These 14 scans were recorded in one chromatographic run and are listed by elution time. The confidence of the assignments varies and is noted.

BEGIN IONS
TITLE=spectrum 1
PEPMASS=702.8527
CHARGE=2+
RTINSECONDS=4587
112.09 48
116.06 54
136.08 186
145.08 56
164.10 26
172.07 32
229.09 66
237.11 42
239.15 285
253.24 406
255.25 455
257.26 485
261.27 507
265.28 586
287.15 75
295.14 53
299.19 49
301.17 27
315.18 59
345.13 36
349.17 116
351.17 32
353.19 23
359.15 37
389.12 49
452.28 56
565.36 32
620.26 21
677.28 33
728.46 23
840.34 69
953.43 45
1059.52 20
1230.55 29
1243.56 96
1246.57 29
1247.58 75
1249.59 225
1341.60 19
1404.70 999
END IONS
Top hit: (+304.21)-FIYGGC(+57.02)GGNR [0.90]
Assigned peaks: 1404.70: parent; 136.08: imm. Y; 840.34: y_8; 452.28: b_1; 112.09: imm. R-NH3; 953.43: y_9; 677.28: y_7; 565.36: b_2; 620.26: y_6; 1059.52: b_7

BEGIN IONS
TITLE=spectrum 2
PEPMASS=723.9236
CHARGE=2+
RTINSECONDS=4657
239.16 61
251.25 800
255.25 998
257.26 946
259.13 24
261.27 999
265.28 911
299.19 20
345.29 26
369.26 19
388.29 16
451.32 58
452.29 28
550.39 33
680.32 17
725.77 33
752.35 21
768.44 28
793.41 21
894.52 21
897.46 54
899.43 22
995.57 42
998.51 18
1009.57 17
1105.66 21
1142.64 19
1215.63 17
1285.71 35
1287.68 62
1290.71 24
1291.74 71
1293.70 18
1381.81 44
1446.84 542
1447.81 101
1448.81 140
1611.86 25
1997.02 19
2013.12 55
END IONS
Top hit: (+304.21)-FTSQEVK(+304.21) [0.90]
Assigned peaks: 1446.84: parent; 451.32: y_1; 897.46: b_5; 995.57: y_6; 550.39: y_2; 452.29: b_1; 894.52: y_5

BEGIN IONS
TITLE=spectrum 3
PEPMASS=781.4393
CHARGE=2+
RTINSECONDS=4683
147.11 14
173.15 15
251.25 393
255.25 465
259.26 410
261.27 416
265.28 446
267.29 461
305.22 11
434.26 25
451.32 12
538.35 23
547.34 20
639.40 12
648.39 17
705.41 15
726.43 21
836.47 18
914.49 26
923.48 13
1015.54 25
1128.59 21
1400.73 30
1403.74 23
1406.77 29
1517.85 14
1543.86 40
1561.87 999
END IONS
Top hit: (+304.21)-EITGMSTSK(+304.21) [0.90]
Assigned peaks: 1561.87: parent; 914.49: y_6; 1015.54: y_7; 434.26: b_1; 538.35: y_2; 726.43: y_4; 547.34: b_2; 648.39: b_3; 705.41: b_4; 923.48: b_6; 639.40: y_3; 451.32: y_1; 305.22: whole tag

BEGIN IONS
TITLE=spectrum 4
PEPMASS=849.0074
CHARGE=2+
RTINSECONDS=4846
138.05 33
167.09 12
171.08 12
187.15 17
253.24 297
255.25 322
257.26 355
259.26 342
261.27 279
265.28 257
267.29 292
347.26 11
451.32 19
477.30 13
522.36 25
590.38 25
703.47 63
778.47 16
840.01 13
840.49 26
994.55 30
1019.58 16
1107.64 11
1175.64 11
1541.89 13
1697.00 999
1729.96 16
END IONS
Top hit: (+304.21)-ATIISEQQAK(+304.21) [0.90]
Assigned peaks: 1697.00: parent; 703.47: b_4; 994.55: y_6; 840.49: parent-NH3^2; 522.36: y_2; 590.38: b_3; 451.32: y_1; 778.47: y_4; 840.01: parent-H2O^2; 477.30: b_2; 1107.64: y_7; 1175.64: b_8

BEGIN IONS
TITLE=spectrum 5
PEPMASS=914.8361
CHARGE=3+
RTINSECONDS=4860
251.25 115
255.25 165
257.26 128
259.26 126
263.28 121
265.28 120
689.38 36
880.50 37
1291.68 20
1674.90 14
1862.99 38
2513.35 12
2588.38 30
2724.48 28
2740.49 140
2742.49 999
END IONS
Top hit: (+304.21)-DTSYSSK(+304.21)PSLSTPSSASK(+304.21) [0.60]; alternatively other [0.40]
Assigned peaks: 2742.49: parent; 1862.99: b_12; 880.50: y_6; 689.38: b_7^2; 1674.90: b_10

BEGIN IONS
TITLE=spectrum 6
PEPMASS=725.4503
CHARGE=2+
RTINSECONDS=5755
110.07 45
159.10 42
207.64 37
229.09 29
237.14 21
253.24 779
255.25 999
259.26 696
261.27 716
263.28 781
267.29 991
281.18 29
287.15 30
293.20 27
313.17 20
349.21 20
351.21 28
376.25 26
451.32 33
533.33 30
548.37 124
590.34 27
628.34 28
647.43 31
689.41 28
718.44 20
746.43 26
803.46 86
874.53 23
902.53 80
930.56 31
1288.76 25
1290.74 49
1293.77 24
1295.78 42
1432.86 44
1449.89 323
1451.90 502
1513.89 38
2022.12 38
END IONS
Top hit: (+304.21)-IDGVNVPK(+304.21) [0.90]
Assigned peaks: 1449.89: parent; 548.37: y_2; 803.46: b_5; 902.53: b_6; 451.32: y_1; 533.33: b_2; 689.41: b_4; 590.34: b_3; 874.53: a_6

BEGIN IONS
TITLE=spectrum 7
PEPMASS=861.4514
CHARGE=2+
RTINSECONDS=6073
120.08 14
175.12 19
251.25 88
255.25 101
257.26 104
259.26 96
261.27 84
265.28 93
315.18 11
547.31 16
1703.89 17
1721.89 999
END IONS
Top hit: (+304.21)-GNAPEC(+57.02)FVSPLAR [0.60]; alternatively other [0.40]
Assigned peaks: 1721.89: parent; 175.12: y_1; 547.31: b_3; 120.08: imm. F

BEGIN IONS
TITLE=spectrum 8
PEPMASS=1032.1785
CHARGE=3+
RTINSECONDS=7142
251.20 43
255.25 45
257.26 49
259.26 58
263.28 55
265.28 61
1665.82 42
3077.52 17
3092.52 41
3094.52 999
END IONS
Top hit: (+304.21)-C(+57.02)NFYDNK(+304.21)DPEC(+57.02)VNNLLEVSR [0.60]; alternatively other [0.40]
Assigned peaks: 3094.52: parent; 1665.82: b_8

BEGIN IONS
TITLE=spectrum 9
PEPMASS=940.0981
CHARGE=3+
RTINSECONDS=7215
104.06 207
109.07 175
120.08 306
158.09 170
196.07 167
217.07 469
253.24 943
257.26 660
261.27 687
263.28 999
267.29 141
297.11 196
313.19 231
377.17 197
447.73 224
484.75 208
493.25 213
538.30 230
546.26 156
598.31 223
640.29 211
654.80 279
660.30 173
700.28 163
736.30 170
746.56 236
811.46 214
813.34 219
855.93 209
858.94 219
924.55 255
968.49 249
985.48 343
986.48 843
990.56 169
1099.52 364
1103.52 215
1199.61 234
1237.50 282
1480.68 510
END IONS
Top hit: (+304.21)-YMPGSAGMGTSM(+15.99)AGVDPFTGSSAYR [0.55]; alternatively other [0.45]
Assigned peaks: 1099.52: b_8; 985.48: y_9; 120.08: imm. F; 968.49: b_7; 493.25: y_9^2; 640.29: y_6; 158.09: y_1-NH3

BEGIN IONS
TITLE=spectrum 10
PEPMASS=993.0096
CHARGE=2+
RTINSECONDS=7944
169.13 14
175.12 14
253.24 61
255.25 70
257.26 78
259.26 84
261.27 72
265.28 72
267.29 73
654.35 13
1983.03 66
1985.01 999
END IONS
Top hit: (+304.21)-SGDYAC(+57.02)IFLPEPVGR [0.60]; alternatively other [0.40]
Assigned peaks: 1985.01: parent; 175.12: y_1; 654.35: y_6

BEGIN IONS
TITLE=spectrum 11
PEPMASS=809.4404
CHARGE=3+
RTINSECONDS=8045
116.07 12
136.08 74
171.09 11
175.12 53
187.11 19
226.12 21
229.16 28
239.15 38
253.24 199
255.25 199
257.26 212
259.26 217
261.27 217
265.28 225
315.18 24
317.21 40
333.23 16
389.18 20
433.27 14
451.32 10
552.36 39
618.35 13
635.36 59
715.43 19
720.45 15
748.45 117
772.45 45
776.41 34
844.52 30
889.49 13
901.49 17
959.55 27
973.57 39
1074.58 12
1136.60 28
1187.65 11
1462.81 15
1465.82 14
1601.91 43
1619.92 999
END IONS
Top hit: (+304.21)-TTQIPQYLFEEGYTK(+304.21) [0.90]
Assigned peaks: 748.45: b_4; 136.08: imm. Y; 635.36: b_3; 772.45: y_4; 973.57: b_6; 552.36: y_2; 715.43: y_3; 901.49: y_5; 720.45: a_4; 451.32: y_1

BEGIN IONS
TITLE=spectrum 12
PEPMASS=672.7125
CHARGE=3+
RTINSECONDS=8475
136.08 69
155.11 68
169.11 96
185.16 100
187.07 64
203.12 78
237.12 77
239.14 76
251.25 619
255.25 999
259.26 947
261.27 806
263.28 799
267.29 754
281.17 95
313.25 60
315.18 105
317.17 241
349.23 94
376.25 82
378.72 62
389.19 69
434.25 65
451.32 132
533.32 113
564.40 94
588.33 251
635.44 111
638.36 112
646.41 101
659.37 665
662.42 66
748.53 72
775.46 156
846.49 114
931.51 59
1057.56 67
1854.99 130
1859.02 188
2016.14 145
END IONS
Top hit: (+304.21)-EVLEALGEVMVNRPR [0.90]
Assigned peaks: 775.46: b_4; 846.49: b_5; 533.32: b_2; 646.41: b_3; 1057.56: y_9; 434.25: b_1
Likely interfering peptide: (+304.21)-APDAPPWTELAIK(+304.21)/3 at m/z 673.06, with 451.32: y_1; 564.40: y_2; 588.33: b_3; 635.44: y_3; 659.37: b_4; 748.53: y_4

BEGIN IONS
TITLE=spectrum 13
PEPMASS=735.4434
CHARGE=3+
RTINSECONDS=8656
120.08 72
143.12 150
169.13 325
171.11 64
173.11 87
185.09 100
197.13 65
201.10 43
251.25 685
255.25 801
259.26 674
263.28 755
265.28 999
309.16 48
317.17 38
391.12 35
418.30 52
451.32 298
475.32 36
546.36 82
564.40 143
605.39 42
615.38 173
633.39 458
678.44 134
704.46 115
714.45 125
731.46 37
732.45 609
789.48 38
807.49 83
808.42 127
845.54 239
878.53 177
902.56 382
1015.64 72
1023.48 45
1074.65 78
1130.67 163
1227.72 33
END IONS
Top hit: (+304.21)-LGASVIGIDPVAENIK(+304.21) [0.99]
Assigned peaks: 732.45: b_5; 633.39: b_4; 902.56: b_7; 451.32: y_1; 845.54: b_6; 878.53: y_5; 615.38: b_4-H2O; 1130.67: b_9; 564.40: y_2; 678.44: y_3; 714.45: b_5-H2O; 704.46: a_5; 807.49: y_4; 546.36: b_3; 1074.65: y_7; 1015.64: b_8; 418.30: b_1; 605.39: a_4; 789.48: y_4-H2O; 475.32: b_2; 1227.72: b_10

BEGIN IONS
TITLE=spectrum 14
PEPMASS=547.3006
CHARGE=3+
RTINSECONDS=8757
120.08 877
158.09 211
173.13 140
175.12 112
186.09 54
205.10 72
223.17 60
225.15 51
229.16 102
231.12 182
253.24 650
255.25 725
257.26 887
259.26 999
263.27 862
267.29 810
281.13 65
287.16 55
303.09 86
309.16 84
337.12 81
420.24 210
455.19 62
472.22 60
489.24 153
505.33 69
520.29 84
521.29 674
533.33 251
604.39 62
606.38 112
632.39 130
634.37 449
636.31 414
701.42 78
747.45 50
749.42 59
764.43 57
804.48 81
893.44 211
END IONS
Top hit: (+304.21)-TDLLGSIFGQER [0.99]
Assigned peaks: 120.08: imm. F; 521.29: b_2; 634.37: b_3; 636.31: y_5; 893.44: y_8; 158.09: y_1-NH3; 489.24: y_4; 175.12: y_1; 606.38: a_3; 804.48: b_5; 472.22: y_4-NH3; 747.45: b_4

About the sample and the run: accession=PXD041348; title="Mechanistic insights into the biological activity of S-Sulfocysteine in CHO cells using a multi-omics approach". The analysed material came from Cricetulus griseus. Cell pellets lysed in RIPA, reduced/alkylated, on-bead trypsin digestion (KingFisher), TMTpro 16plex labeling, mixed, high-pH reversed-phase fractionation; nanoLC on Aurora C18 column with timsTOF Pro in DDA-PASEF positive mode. The sample: run type: fraction series; strain: CHO-K1 GS; material: cells; extract: tryptic peptides, high pH reversed-phase fraction; fraction: fraction 3. Proteins were proteolysed with trypsin. Recorded on timsTOF Pro.